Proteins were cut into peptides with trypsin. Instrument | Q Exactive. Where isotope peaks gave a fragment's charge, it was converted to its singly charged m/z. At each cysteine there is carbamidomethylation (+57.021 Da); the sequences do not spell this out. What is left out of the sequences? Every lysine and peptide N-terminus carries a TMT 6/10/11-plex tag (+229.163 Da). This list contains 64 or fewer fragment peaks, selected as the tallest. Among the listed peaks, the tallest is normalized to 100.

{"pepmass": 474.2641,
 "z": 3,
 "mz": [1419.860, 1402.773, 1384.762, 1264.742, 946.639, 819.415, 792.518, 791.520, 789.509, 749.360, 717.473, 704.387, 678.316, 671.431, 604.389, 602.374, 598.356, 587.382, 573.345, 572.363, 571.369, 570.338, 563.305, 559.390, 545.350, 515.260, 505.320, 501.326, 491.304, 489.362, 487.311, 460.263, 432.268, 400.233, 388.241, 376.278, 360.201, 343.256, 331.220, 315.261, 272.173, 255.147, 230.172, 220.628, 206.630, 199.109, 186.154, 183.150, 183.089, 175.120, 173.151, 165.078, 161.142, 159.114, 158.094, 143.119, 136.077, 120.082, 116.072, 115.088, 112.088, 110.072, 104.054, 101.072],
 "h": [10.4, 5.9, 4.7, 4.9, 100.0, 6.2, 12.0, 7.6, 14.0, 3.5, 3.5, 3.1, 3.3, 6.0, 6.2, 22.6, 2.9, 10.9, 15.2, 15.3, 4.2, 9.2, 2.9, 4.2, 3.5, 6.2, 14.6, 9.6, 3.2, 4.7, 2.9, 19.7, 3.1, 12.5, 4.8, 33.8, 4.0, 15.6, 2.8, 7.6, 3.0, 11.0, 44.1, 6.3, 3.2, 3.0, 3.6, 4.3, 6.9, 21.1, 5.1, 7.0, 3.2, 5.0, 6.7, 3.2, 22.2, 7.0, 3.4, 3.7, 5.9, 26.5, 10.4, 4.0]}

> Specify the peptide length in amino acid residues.
8 residues in total.

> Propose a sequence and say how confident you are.
  TELMDPEK - very strong, 99%

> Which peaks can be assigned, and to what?
104.05 [imm M]; 230.17 [intact tag]; 331.22 [b(1)]; 376.28 [y(1)]; 432.27 [a(2)]; 460.26 [b(2)]; 487.31 [y(2)-H2O]; 505.32 [y(2)]; 545.35 [a(3)]; 573.35 [b(3)]; 602.37 [y(3)]; 704.39 [b(4)]; 819.42 [b(5)]

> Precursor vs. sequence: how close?
Since the calculated m/z is 474.2634, the error works out to +1.4 ppm.

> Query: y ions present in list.
y1, y2 and y3.

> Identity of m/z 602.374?
m/z 602.374 is assigned as y(3), that is, the last 3 residues (PEK), charge 1+.